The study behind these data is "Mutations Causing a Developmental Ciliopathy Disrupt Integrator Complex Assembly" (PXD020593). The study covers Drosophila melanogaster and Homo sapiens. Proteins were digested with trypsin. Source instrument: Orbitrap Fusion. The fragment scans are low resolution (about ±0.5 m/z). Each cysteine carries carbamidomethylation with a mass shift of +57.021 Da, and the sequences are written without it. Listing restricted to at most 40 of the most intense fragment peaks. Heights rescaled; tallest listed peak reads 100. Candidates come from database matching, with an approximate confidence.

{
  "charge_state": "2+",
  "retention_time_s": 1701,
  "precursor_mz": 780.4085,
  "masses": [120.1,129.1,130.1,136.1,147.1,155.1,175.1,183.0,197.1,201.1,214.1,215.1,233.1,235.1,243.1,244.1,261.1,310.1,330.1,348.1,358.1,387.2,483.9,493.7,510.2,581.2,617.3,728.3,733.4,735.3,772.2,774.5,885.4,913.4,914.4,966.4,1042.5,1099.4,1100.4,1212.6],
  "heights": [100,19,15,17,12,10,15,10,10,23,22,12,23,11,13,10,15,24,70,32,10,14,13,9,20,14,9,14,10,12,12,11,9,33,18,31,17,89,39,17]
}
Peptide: LSFLGEGQFATVYK, probability 99%
Theoretical neutral mass: 1558.8031 Da
Precursor mass error: -0.4 ppm
Bonds covered: 10 of 13
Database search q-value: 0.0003
Organism: Drosophila melanogaster
Observed mass: 1558.802 Da
Fragment annotation: 120.1 imm. F | 129.1 y1-H2O | 136.1 imm. Y | 147.1 y1 | 183.0 b2-H2O | 201.1 b2 | 310.1 y2 | 330.1 b3-H2O | 348.1 b3 | 510.2 y4 | 581.2 y5 | 728.3 y6 | 913.4 y8 | 914.4 y8 iso1 | 1042.5 y9 | 1099.4 y10 | 1100.4 y10 iso1 | 1212.6 y11